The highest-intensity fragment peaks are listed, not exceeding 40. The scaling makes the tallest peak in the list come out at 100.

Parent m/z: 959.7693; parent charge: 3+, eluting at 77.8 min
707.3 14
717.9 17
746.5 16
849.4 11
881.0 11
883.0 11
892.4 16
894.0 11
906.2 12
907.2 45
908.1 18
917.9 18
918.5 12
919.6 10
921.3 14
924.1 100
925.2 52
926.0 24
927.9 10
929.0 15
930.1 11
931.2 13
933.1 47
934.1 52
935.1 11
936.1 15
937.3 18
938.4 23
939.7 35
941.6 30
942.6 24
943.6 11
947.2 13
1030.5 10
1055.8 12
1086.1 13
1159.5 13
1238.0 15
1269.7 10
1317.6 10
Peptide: [Carbamidomethyl]-AIHM[Oxidation]ALDC[Carbamidomethyl]C[Carbamidomethyl]GIAGPLEQFISDTC[Carbamidomethyl]PK (confidence 30%)
Neutral mass: 2876.286 Da
Matched peaks: {"717.9": "y(12)++", "746.5": "y(13)++", "892.4": "b(16)++", "1238.0": "b(22)++", "707.3": "y(6)", "947.2": "y(17)++ or b(17)-H2O++", "1086.1": "b(19)++", "883.0": "b(16)-H2O++", "1317.6": "b(23)++"}

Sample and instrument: Digestion protease: trypsin. Spectra were acquired by CID fragmentation. Fragment m/z values are accurate only to about 0.5.